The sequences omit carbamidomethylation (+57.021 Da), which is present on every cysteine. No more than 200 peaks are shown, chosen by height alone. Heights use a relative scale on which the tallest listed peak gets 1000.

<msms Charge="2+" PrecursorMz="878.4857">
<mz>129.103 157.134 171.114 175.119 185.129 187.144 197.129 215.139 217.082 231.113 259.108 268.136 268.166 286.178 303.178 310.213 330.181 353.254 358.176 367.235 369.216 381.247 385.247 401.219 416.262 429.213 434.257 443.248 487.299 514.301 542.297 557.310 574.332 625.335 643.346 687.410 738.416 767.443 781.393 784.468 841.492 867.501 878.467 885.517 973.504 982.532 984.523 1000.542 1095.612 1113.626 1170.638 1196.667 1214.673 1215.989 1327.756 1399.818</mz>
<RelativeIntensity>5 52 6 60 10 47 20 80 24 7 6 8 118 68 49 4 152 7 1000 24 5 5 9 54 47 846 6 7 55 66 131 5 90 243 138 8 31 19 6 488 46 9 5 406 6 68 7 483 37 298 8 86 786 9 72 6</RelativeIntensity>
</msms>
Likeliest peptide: (pyro)-QFVAITLDTPLSALQR
How sure: 0.99
Mods: cyclisation to pyroglutamate on the N-terminus; Elemental formula: C80H130N20O24; Calculated mass: 1754.9567 Da; Error: +0.1 ppm; Explained intensity: 98%; Organism: Verticillium dahliae; Precursor neutral mass: 1754.957 Da; Residues the ladder does not order: Q1-F2
Ion assignments: {"157.134": "internal-AI-CO", "171.114": "internal-VA", "175.119": "y1", "185.129": "internal-AI", "187.144": "internal-IT-CO", "197.129": "internal-IT-H2O", "215.139": "internal-IT", "217.082": "internal-DT", "231.113": "a2", "259.108": "b2", "268.166": "internal-AIT-H2O", "286.178": "internal-AIT", "303.178": "y2", "330.181": "a3", "358.176": "b3", "369.216": "internal-PLSA", "385.247": "internal-VAIT", "401.219": "a4", "416.262": "y3", "429.213": "b4", "434.257": "y8-H2O²⁺", "443.248": "internal-ITLD", "487.299": "y4", "514.301": "a5", "542.297": "b5", "574.332": "y5", "625.335": "b6-H2O", "643.346": "b6", "687.410": "y6", "738.416": "b7-H2O", "767.443": "y7-NH3", "784.468": "y7", "867.501": "y8-H2O", "885.517": "y8", "982.532": "y9-H2O", "1000.542": "y9", "1095.612": "y10-H2O", "1113.626": "y10", "1196.667": "y11-H2O", "1214.673": "y11", "1327.756": "y12"}

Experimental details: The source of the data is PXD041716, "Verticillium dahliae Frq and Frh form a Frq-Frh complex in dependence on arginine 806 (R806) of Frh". Organism of origin: Verticillium dahliae JR2. Experimental condition: strain: JR2; material: mycelium; medium: simulated xylem medium; time: 2 days; extract: GFP pull-down eluate. enzyme=trypsin. Measurements were performed with Q Exactive HF as the instrument. Multiply charged fragments may be listed at their singly charged m/z, since the data were charge-deconvoluted.